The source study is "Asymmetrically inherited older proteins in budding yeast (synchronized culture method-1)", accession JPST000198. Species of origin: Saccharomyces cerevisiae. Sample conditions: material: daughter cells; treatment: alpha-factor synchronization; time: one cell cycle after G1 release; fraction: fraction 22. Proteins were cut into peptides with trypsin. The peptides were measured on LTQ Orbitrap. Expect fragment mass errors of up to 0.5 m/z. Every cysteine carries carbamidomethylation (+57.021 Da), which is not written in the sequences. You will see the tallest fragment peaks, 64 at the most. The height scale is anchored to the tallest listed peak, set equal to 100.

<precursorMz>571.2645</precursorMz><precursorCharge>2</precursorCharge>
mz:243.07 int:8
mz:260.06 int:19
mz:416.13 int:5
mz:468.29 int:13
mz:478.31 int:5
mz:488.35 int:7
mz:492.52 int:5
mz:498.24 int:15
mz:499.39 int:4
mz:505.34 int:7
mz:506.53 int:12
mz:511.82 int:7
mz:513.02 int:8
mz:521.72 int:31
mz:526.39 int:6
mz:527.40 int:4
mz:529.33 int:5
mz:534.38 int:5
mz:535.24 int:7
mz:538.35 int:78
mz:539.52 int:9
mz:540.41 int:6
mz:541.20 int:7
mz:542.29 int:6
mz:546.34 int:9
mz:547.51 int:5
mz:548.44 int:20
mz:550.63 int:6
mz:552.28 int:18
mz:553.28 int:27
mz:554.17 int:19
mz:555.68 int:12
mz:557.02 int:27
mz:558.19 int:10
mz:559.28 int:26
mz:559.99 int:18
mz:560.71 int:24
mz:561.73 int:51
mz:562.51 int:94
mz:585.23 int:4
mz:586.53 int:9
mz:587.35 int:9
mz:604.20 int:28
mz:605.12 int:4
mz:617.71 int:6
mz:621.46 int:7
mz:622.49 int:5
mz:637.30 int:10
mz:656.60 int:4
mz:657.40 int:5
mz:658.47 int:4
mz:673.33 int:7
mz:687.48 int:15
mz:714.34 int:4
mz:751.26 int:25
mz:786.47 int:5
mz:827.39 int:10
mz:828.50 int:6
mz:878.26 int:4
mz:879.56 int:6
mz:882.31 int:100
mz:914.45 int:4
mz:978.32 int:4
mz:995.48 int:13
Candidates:
1. VCMNVPMYK 99%
Formula: C49H80N12O13S3 | Theoretical neutral mass: 1140.5130 Da | Matched intensity: 45% | Protein's organism: Saccharomyces cerevisiae | Neutral mass: 1140.514 Da | Order not shown by the fragments: P6-Y8
Annotated peaks:
882.31 → y7+
562.51 → precursor-H2O++
538.35 → y4+
521.72 → y8++
604.20 → b5+
751.26 → y6+
260.06 → b2+
995.48 → b8+
637.30 → y5+
539.52 → y4+ isotope
505.34 → b4+
673.33 → a6+
978.32 → b8-NH3+
605.12 → b5+ isotope